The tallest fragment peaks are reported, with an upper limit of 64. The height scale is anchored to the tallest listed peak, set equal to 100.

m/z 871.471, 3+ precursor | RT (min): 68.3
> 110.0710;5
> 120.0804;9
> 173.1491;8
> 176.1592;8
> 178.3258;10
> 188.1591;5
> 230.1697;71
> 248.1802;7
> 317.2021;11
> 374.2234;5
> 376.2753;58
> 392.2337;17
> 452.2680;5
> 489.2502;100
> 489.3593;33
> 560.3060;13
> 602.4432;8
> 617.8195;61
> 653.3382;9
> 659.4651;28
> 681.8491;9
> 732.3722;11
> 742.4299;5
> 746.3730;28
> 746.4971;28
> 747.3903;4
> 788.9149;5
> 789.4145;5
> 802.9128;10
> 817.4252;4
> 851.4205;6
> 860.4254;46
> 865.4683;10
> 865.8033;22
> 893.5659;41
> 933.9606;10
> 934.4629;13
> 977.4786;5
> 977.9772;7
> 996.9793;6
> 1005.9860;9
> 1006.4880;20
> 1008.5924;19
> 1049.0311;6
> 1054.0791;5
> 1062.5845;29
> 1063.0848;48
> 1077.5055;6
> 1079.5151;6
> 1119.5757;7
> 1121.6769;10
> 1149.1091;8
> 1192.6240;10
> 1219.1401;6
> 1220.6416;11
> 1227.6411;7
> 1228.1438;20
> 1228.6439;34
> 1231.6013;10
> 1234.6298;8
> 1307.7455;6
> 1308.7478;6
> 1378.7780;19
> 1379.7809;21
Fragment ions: 376.2753 = y1 +K[TMT6plex] | 489.3593 = y2 +L | 602.4432 = y3 +L | 659.4651 = y4 +G | 746.4971 = y5 +S | 893.5659 = y6 +F | 1008.5924 = y7 +D | 1121.6769 = y8 +L | 1307.7455 = y10 +GE | 1378.7780 = y11 +A | 1062.5845 = y16++ | 317.2021 = b1 +[TMT6plex]-S | 374.2234 = b2 +G | 489.2502 = b3 +D | 452.2680 = b5++ +GK[TMT6plex] | 560.3060 = b7++ +SE | 1234.6298 = b8 +D | 617.8195 = b8++ | 653.3382 = b9++ +A | 681.8491 = b10++ +G | 746.3730 = b11++ +E | 802.9128 = b12++ +L | 860.4254 = b13++ +D | 933.9606 = b14++ +F | 977.4786 = b15++ +S | 1005.9860 = b16++ +G | 1054.0791 = y16-NH3++ | 851.4205 = b13-H2O++ | 996.9793 = b16-H2O++ | 865.4683 = parent-H2O+++ | 865.8033 = parent-NH3+++ | 120.0804 = imm F | 230.1697 = whole tag | 934.4629 = b14++ iso1 | 977.9772 = b15++ iso1 | 1006.4880 = b16++ iso1 | 1063.0848 = y16++ iso1 | 1308.7478 = y10 iso1 | 1379.7809 = y11 iso1
First choice: [TMT6plex]-SGDGK[TMT6plex]SEDAGELDFSGLLK[TMT6plex]
Confidence in the match: 99%
Mods: a TMT 6/10/11-plex tag on the N-terminus, a TMT 6/10/11-plex tag on K5 and a TMT 6/10/11-plex tag on K19 | Intensity explained: 79% | Bond coverage: 16 of 18 | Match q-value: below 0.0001 | Neutral mass: 2611.391 Da | Stretches of unproven order: G4-K5, S6-E7

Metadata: Material from Mus musculus was analysed. The sample: strain: C57BL/6J; material: quadriceps muscle; extract: TiO2 phosphopeptide enrichment (acetyl-lysine flow-through); sex: female; mixed groups: young, aged, aged + Corylin, pooled reference. Peptides were produced with trypsin as the protease. The instrument was Orbitrap Fusion Lumos.